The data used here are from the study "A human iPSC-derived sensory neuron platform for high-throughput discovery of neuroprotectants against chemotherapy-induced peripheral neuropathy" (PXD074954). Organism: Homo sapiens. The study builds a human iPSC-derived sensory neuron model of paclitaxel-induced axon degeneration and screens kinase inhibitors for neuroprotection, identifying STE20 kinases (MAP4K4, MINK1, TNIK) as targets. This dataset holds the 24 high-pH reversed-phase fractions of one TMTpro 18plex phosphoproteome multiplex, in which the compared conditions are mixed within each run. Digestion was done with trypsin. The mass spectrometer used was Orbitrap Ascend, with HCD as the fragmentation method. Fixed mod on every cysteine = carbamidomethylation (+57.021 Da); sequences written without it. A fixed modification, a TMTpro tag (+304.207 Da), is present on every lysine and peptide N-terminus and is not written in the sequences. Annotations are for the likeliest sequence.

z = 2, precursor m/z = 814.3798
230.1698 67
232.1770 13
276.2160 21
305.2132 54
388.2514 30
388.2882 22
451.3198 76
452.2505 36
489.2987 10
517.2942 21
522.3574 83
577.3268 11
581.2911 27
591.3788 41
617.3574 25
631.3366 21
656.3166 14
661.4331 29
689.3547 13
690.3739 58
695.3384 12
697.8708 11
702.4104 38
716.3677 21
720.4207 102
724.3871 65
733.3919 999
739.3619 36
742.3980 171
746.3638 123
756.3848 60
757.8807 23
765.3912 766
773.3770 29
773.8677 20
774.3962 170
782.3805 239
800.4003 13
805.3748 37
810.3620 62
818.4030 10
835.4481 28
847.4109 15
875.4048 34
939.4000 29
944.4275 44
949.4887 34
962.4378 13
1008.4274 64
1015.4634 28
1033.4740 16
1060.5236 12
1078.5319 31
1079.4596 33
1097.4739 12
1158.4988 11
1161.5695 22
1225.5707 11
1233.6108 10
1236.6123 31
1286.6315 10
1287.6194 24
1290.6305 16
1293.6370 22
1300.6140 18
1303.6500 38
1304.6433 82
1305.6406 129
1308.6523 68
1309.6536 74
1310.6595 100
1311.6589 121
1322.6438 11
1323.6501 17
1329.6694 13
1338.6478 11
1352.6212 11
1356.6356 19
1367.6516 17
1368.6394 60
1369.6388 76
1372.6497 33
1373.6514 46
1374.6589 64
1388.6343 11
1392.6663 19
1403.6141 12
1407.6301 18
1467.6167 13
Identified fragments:
intact tag: 305.2132
y1: 451.3198
b1: 452.2505
b2-CH4SO: 517.2942
y2: 522.3574
b2: 581.2911
y3-H3PO4: 591.3788
b3-CH4SO: 631.3366
y3: 689.3547
b3: 695.3384
y4-H3PO4: 720.4207
b4-CH4SO: 746.3638
precursor-H3PO4²⁺: 765.3912
precursor-CH4SO²⁺: 782.3805
precursor-H2O²⁺: 805.3748
b4: 810.3620
y4: 818.4030
y5-H3PO4: 835.4481
b5-CH4SO: 875.4048
b5: 939.4000
y6-H3PO4: 949.4887
b6-H3PO4: 1008.4274
y7-H3PO4: 1078.5319
b7-H3PO4: 1079.4596
y7-H2O: 1158.4988
Plausible peptides: {"M[Oxidation]ENDES[Phospho]AK": 0.99}
Modifications: oxidation on M1 and phosphorylation on S6
Molecular formula: C51[13C]14H109N12[15N]4O27PS
Precursor error: -0.4 ppm
Matched intensity: 37%
Bonds covered: 7 of 7
Source protein: Myelin expression factor 2 (MYEF2, Q9P2K5)
Protein positions: 54-61
Taxon: Homo sapiens